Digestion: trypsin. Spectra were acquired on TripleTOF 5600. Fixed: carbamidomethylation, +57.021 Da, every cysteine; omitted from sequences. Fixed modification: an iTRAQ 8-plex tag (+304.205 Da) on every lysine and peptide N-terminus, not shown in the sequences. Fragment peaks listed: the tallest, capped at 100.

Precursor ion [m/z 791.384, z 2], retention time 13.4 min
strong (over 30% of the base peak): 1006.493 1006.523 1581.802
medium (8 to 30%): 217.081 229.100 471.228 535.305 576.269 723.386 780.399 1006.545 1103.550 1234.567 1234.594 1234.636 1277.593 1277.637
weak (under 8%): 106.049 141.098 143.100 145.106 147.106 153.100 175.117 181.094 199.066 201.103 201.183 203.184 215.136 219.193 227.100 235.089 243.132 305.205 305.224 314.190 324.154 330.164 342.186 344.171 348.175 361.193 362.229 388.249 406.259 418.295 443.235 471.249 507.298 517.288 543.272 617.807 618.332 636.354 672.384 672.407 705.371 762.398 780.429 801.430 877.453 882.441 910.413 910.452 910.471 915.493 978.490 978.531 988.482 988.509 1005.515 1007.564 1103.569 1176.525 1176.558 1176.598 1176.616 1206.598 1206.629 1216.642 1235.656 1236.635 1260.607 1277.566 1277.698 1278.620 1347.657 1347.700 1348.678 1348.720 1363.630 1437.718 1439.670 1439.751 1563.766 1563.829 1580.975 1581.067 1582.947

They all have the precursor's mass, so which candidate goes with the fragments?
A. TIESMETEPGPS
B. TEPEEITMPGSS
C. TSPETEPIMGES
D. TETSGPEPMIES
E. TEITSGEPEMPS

Option D: TETSGPEPMIES. How many b and y ions does each candidate match? 3 for A, 4 for B, 5 for C, 15 for D and 4 for E.

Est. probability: 99%
Fragment matches:
1006.493	b7
1234.594	b9
1103.550	b8
780.399	b5
217.081	y2-H2O
576.269	y5
723.386	b4
471.228	internal-EPMI
535.305	b2
342.186	internal-PMI
636.354	b3
406.259	b1
988.482	b7-H2O
324.154	internal-PEP
762.398	b5-H2O
235.089	y2
705.371	b4-H2O
1347.657	b10
348.175	y3
618.332	b3-H2O
1206.598	a9
877.453	b6
330.164	y3-H2O
1176.525	y11
517.288	b2-H2O
106.049	y1